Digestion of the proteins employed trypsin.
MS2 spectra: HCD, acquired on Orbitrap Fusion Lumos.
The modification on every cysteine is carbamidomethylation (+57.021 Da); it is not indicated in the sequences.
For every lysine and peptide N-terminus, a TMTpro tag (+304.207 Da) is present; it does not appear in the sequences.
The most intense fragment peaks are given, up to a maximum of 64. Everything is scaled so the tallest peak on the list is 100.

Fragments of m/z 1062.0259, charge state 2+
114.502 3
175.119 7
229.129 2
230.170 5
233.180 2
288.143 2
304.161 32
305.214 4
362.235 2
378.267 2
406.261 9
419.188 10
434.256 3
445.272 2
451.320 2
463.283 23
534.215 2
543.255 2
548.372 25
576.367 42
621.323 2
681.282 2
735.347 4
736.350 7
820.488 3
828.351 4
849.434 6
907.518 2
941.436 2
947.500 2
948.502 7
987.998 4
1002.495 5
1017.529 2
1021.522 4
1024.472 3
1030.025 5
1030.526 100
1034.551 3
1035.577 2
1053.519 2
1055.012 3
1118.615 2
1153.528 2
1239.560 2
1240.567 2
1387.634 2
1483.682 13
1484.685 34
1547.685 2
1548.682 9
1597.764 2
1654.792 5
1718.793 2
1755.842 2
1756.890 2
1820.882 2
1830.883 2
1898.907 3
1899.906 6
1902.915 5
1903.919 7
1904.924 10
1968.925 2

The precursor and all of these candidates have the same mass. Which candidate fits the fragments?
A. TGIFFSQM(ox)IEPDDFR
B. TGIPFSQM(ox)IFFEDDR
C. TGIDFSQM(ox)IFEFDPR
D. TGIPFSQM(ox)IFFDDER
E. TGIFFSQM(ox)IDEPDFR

D fits best. Count of matched b and y ions: 5 for A, 12 for B, 5 for C, 14 for D and 5 for E.

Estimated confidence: high
Matched peaks:
mz,ion
576.367,b_3
304.161,y_2
548.372,a_3
463.283,b_2
1483.682,y_12-CH4SO
419.188,y_3
406.261,b_1
175.119,y_1
1030.025,precursor-CH4SO^2
305.214,cleaved tag
828.351,y_6
1024.472,y_8-CH4SO
820.488,b_5
1240.567,y_10-CH4SO M+1
1035.577,b_7
941.436,y_7
1239.560,y_10-CH4SO
1118.615,b_8-CH4SO
1053.519,precursor-NH3^2
681.282,y_5
907.518,b_6
445.272,b_2-H2O
378.267,a_1
534.215,y_4
1547.685,y_12